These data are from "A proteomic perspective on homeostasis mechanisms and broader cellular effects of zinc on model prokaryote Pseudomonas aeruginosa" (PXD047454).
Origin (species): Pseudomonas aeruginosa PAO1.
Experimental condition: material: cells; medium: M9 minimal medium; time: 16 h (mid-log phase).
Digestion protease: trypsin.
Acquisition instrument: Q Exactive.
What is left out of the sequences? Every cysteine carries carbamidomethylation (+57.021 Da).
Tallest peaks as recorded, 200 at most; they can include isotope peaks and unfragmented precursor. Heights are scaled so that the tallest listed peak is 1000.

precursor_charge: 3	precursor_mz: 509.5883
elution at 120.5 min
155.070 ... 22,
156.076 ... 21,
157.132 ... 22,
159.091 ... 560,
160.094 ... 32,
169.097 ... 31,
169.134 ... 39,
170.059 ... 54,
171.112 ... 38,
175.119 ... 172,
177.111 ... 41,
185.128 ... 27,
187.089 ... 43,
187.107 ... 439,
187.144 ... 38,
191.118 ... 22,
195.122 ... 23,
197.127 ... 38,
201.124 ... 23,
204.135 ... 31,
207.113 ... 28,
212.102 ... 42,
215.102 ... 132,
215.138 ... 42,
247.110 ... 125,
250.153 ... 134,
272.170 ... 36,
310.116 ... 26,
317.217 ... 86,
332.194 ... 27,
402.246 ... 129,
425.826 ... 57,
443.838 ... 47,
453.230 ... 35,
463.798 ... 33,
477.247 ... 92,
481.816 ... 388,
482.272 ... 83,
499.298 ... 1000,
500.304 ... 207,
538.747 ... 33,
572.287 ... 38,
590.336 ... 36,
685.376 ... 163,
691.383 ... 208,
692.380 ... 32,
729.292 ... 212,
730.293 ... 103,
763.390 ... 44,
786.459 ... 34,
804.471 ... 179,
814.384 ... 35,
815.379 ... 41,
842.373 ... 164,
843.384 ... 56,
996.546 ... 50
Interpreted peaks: imm(W) at 159.091, imm(W) iso1 at 160.094, int(GL) at 171.112, y1 at 175.119, a2 at 207.113, int(PN) at 212.102, y4++ at 250.153, int(DHG) at 310.116, y3 at 402.246, y4-NH3 at 482.272, y4 at 499.298, y4 iso1 at 500.304, y5 at 685.376, b7 at 729.292, b7 iso1 at 730.293, a8 at 814.384, b8 at 842.373
Best candidate: AYDHGQGLWPNLR (confidence 0.90)
PTMs: none
Monoisotopic mass: 1525.7426 Da
Mass error: +0.3 ppm
Intensity explained: 53%
Source protein: Probable glyceraldehyde-3-phosphate dehydrogenase (PA2323, Q9I1F5)
Observed mass: 1525.743 Da
Stretches of unproven order: A1-G7, N11-L12
Likely also present: DVLTICLGK/2 at m/z 509.78, with y2 at 204.135, b2 at 215.102, y3 at 317.217, y4 at 477.247, y5 at 590.336, y6 at 691.383